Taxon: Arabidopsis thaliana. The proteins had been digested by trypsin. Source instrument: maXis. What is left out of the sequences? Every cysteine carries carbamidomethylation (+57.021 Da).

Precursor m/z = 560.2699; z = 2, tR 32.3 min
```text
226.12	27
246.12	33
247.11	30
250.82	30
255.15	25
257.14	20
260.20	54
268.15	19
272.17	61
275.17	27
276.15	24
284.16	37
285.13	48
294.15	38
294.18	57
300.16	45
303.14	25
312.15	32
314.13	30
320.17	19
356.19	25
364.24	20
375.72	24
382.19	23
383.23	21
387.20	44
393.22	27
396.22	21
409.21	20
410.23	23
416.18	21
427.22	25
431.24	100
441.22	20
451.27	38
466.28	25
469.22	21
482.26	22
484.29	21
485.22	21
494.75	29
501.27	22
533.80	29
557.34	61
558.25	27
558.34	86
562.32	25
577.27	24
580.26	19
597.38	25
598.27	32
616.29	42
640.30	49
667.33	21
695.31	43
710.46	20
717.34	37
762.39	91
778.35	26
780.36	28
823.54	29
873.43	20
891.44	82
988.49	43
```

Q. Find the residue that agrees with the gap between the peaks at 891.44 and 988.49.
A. The spacing of 97.05 matches proline (P), whose residue mass is 97.05.

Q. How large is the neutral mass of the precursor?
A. It is 1118.525 Da, since (m/z − 1.00728) × 2 gives that value.

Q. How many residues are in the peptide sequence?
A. Residues: 9.

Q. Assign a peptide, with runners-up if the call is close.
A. MPESLMHFK - near certain

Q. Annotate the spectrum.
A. 294.18 [y2]; 314.13 [PES internal]; 382.19 [LMH internal]; 427.22 [PESL internal]; 431.24 [y3]; 469.22 [SLMH internal]; 494.75 [y8++]; 558.25 [b5]; 695.31 [PESLMH internal]; 762.39 [y6]; 873.43 [y7-H2O]; 891.44 [y7]; 988.49 [y8]

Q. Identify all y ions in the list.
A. y2, y3, y6, y7 and y8.

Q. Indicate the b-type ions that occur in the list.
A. b5.

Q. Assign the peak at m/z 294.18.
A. The signal at m/z 294.18 corresponds to y2, namely the last 2 residues (FK), charge 1+.